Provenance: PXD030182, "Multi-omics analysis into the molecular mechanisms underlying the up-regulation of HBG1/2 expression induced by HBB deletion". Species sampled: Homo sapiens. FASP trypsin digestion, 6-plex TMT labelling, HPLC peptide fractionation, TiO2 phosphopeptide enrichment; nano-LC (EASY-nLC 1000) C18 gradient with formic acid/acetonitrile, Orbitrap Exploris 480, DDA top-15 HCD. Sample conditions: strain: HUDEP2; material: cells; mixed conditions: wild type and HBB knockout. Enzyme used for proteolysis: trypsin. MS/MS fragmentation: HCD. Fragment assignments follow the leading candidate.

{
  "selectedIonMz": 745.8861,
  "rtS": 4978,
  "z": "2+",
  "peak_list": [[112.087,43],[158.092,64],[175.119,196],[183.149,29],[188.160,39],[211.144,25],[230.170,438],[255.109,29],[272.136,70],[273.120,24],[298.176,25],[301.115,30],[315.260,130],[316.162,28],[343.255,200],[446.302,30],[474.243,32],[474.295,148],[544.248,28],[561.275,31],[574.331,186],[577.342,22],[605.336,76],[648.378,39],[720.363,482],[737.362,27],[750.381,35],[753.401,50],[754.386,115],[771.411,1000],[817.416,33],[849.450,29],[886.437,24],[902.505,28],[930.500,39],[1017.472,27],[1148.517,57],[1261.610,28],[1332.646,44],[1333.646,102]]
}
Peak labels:
mz,ion
175.119,y1 +R
474.243,y4 +GQN
561.275,y5 +S
771.411,y7 +PL
886.437,y8 +D
1017.472,y9 +M
1148.517,y10 +M
343.255,b1 +(+229.16)-L
474.295,b2 +M
605.336,b3 +M
720.363,b4 +D
817.416,b5 +P
930.500,b6 +L
158.092,y1-NH3
272.136,y2-NH3
544.248,y5-NH3
753.401,y7-H2O
754.386,y7-NH3
315.260,a1
446.302,a2
577.342,a3
902.505,a6
183.149,int. PL-CO
211.144,int. PL
255.109,int. SGQ-H2O
273.120,int. SGQ
298.176,int. PLS
112.087,immonium R-NH3
230.170,tag ion
Proposed peptides:
#1 (+229.16)-LMMDPLSGQNR [99%]
Molecular formula: C59[13C]4H108N17[15N]O19S2 | Monoisotopic mass: 1489.7584 Da | Precursor mass error: -0.5 ppm | Bonds covered: 8 of 10 | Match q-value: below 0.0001 | Observed mass: 1489.758 Da | Residues whose order the peaks leave open: G8-N10